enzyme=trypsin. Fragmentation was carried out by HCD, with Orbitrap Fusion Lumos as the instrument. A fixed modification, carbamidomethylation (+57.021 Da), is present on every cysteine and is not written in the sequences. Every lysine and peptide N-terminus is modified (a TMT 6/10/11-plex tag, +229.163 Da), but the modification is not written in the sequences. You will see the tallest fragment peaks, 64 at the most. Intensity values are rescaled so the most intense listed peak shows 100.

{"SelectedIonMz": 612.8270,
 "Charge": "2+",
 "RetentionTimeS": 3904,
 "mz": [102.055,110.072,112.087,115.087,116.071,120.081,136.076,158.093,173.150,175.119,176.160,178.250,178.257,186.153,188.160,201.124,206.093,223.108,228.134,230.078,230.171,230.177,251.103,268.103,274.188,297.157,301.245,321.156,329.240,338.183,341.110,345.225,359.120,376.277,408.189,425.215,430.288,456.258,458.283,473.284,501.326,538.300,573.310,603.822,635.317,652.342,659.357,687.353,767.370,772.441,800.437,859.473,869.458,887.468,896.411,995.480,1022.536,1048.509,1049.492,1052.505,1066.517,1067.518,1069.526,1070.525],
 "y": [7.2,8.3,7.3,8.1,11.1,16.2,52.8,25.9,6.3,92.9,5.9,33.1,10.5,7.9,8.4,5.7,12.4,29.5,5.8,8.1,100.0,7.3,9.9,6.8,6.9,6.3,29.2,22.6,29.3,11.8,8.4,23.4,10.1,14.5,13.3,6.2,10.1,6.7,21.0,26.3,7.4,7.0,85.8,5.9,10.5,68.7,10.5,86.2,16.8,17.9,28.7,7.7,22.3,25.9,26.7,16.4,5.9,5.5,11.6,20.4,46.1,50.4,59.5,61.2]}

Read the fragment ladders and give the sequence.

Neutral mass 1223.639 Da (precursor m/z 612.8270, 2+).

Reading from the C-terminal end, the y series starts at water plus a proton (19.018):
y1 175.119: +156.101 = R
y2 338.183: +163.064 = Y
y3 425.215: +87.032 = S
y4 538.300: +113.085 = L/I
y5 652.342: +114.042 = N
y6 767.370: +115.028 = D
y7 896.411: +129.041 = E
Difference between MH+ and the last y ion: 328.24 = V with the terminal +229.16

Start at 1.007 (a proton) and follow the b series from the N-terminus:
b1 329.240: +328.233 = V with the terminal +229.16
b2 458.283: +129.043 = E
b3 573.310: +115.027 = D
b4 687.353: +114.043 = N
b5 800.437: +113.084 = L/I
b6 887.468: +87.031 = S
Subtracting water and the last b ion from MH+: 319.17 = possibly R + Y (order not shown)

The peptide matched here is VEDNLSYR; its mass is calculated as 1223.635 Da. Telling L from I takes more than these masses.

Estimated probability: 99%
Annotation:
* 230.171 = cleaved tag
* 175.119 = y1
* 687.353 = b4
* 573.310 = b3
* 652.342 = y5
* 136.076 = Y immonium
* 223.108 = SY-CO internal
* 329.240 = b1
* 301.245 = a1
* 800.437 = b5
* 896.411 = y7
* 887.468 = b6
* 158.093 = y1-NH3
* 321.156 = y2-NH3
* 869.458 = b6-H2O
* 458.283 = b2
* 772.441 = a5
* 767.370 = y6
* 408.189 = y3-NH3
* 338.183 = y2
* 635.317 = y5-NH3
* 659.357 = a4
* 359.120 = EDN internal
* 430.288 = a2
* 251.103 = SY internal
* 341.110 = EDN-H2O internal
* 230.078 = DN internal
* 859.473 = a6
* 112.087 = R-NH3 immonium
* 102.055 = E immonium
* 538.300 = y4
* 425.215 = y3
* 603.822 = p-H2O++
* 228.134 = NL internal
* 201.124 = LS internal